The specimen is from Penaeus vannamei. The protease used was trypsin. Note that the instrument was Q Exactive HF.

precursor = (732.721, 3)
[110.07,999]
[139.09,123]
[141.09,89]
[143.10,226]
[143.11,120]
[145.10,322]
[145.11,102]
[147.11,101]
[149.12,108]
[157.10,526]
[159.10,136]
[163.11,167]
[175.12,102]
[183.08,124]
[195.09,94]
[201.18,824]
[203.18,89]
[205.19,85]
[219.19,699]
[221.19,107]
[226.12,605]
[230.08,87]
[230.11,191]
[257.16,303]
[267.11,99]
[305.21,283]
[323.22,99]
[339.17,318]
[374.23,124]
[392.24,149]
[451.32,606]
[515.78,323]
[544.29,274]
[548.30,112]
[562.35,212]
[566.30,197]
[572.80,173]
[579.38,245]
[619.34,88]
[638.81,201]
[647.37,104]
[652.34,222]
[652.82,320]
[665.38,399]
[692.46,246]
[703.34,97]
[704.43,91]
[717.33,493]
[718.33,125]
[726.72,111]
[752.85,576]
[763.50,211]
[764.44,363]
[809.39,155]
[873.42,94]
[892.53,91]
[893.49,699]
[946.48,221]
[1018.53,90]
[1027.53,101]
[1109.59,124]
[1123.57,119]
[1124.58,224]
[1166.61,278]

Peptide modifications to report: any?
Yes, report an iTRAQ 8-plex tag on the N-terminus, carbamidomethylation on C10 and an iTRAQ 8-plex tag on K15.

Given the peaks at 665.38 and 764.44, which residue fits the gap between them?
The residue matching the gap of 99.06 is valine (V), residue mass 99.07.

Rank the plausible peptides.
[iTRAQ8plex]-SSSVVEHGGC[Carbamidomethyl]EALQK[iTRAQ8plex] (99%)

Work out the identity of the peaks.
{"y1": 451.32, "y2": 579.38, "y3": 692.46, "y4": 763.50, "y5": 892.53, "y7": 1109.59, "y8": 1166.61, "y9^2": 652.34, "b1": 392.24, "b3": 566.30, "b4": 665.38, "b5": 764.44, "b6": 893.49, "b7^2": 515.78, "b8^2": 544.29, "b9^2": 572.80, "b11^2": 717.33, "b12^2": 752.85, "b13^2": 809.39, "b14^2": 873.42, "y2-NH3": 562.35, "b3-H2O": 548.30, "b4-H2O": 647.37, "p-H2O^3": 726.72, "internal-HG": 195.09, "internal-EH": 267.11, "immonium H": 110.07}

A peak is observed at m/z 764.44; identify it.
m/z 764.44 is labelled b5, which refers to the first 5 residues (SSSVV), charge 1+.

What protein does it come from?
ALG-2 interacting protein x (C7M84_005137, A0A3R7PT21), residues 423 to 437.